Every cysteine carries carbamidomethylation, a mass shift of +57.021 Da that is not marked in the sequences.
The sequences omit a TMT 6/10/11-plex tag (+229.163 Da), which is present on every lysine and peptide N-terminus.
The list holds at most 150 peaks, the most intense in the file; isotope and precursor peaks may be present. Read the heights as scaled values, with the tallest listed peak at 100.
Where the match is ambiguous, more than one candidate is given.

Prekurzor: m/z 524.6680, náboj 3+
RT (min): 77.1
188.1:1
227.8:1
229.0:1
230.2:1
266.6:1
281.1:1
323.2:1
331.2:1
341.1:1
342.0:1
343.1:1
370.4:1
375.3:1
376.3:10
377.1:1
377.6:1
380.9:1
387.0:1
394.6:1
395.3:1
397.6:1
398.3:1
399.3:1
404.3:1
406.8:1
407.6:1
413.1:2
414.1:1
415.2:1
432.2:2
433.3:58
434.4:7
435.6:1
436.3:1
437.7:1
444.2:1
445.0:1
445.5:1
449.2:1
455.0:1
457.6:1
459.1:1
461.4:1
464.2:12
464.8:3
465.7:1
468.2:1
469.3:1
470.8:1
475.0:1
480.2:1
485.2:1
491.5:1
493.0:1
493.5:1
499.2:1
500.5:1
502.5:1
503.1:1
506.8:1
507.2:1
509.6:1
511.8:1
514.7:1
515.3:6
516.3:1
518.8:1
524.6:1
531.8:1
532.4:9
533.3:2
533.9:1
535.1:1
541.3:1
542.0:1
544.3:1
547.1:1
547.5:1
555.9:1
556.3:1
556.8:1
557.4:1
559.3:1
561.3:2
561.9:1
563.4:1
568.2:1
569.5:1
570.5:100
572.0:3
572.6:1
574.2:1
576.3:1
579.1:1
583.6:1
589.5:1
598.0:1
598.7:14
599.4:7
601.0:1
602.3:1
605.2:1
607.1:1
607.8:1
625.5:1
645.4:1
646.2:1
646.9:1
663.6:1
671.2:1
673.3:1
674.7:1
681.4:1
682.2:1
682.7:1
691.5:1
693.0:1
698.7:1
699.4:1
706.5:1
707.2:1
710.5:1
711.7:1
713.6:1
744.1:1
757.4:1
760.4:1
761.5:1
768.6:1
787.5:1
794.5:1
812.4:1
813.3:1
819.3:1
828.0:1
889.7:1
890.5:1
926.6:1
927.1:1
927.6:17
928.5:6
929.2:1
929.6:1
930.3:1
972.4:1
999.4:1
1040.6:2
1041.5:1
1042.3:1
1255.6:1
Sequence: TLAPSLDLVGK (99%)
PTMs: only the fixed ones | Calculated monoisotopic mass: 1570.9700 Da | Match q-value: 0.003 | Observed mass: 1570.982 Da | Cleavage: one end was not made by the enzyme | Order not fixed by the main ion series: T1-D7
Annotated peaks:
- 376.3: y1
- 377.1: y1 13C
- 433.3: y2
- 434.4: y2 13C
- 464.2: b7++
- 532.4: y3
- 533.3: y3 13C
- 561.3: b9-H2O++
- 570.5: b9++
- 598.7: b10++
- 927.6: b7
- 928.5: b7 13C

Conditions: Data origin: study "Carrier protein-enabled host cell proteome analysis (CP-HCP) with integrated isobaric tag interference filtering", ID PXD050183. The sample comes from Escherichia coli. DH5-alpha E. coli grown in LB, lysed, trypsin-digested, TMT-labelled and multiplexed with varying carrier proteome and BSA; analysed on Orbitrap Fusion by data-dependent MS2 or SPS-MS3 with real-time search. Experimental condition: strain: DH5-alpha; material: cell lysate digest; medium: LB broth. The protease used was trypsin. For these measurements the instrument was Orbitrap Fusion and fragmentation was done by CID. Fragments were measured at unit resolution, so match them within 0.5 m/z.